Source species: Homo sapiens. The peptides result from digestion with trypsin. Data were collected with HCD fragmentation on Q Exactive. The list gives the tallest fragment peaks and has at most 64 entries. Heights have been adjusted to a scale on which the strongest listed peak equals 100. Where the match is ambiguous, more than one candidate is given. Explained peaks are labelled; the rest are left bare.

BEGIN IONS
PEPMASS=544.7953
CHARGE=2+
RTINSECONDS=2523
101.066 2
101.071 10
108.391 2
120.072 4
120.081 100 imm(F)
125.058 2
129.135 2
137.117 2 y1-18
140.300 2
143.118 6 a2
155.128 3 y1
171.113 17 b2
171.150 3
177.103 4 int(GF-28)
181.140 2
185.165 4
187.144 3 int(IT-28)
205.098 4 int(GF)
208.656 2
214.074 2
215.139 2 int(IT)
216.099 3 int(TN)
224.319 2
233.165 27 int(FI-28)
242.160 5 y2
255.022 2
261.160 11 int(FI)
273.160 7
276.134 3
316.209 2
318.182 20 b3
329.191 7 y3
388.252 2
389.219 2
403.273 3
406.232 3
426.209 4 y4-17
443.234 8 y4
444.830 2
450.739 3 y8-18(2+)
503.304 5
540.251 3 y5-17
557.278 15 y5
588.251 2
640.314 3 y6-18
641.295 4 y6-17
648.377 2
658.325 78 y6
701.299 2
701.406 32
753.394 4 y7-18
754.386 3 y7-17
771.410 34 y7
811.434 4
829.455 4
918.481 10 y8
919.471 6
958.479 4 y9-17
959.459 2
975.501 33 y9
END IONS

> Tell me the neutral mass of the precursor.
Neutral mass = 2 × (m/z − 1.00728) = 1087.576 Da.

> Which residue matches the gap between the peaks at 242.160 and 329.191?
Peak-to-peak difference 87.031; matches serine (S), residue mass 87.032.

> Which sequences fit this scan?
LGFITNNSSK(+8) (99%)

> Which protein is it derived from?
Glycerol-3-phosphate phosphatase (PGP, A6NDG6), residues 63 to 72.

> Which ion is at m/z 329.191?
The signal at m/z 329.191 is annotated y3: the last 3 residues (SSK), charge 1+.

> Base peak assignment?
m/z 120.081, ion imm(F), the immonium ion of phenylalanine.

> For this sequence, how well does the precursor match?
Compared with the calculated m/z (544.7949), the error amounts to +0.7 ppm.